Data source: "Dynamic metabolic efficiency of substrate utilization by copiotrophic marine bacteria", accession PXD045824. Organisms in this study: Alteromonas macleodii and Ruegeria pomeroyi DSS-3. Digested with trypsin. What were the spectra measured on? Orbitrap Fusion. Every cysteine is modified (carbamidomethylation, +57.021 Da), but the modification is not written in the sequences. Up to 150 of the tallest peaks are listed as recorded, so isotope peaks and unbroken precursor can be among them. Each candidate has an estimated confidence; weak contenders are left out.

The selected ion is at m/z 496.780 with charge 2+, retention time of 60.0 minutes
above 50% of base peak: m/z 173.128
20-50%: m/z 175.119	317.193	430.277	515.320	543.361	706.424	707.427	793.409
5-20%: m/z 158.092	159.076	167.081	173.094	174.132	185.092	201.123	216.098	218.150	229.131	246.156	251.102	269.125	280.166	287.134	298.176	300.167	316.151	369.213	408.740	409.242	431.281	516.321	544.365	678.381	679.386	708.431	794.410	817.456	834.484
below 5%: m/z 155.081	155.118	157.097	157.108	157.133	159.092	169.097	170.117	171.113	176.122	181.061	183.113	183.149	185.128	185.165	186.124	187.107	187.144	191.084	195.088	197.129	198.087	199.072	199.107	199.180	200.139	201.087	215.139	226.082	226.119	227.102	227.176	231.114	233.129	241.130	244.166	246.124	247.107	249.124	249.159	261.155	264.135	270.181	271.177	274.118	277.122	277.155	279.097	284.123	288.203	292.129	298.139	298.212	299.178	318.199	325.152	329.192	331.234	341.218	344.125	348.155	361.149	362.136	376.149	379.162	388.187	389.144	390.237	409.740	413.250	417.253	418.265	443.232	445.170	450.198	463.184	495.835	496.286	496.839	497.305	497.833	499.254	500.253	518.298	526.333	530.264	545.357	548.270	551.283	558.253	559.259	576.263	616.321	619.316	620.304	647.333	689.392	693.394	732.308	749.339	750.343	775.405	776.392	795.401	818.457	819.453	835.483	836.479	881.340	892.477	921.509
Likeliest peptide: ASQYLLAAR
Match probability: 0.99
Chemical formula: C44H73N13O13
Calculated mass: 991.5451 Da
Protein's organism: Ruegeria pomeroyi
Observed mass: 991.545 Da
Fragment annotation:
y1-H2O: 157.108
y1-NH3: 158.092
b2: 159.076
y1: 175.119
y1 M+1: 176.122
y2-NH3: 229.131
y2: 246.156
b3-H2O: 269.125
b3: 287.134
int LLA: 298.212
y3-NH3: 300.167
y3: 317.193
y3 M+1: 318.199
int SQY-H2O: 361.149
int SQY: 379.162
int YLL: 390.237
y4-NH3: 413.250
y4: 430.277
y4 M+1: 431.281
b4: 450.198
int QYLL: 518.298
y5-NH3: 526.333
y5: 543.361
y5 M+1: 544.365
y6-NH3: 689.392
y6: 706.424
y6 M+1: 707.427
y6 M+2: 708.431
y7-NH3: 817.456
y7-NH3 M+1: 818.457
y7: 834.484
y7 M+1: 835.483
y7 M+2: 836.479
y8: 921.509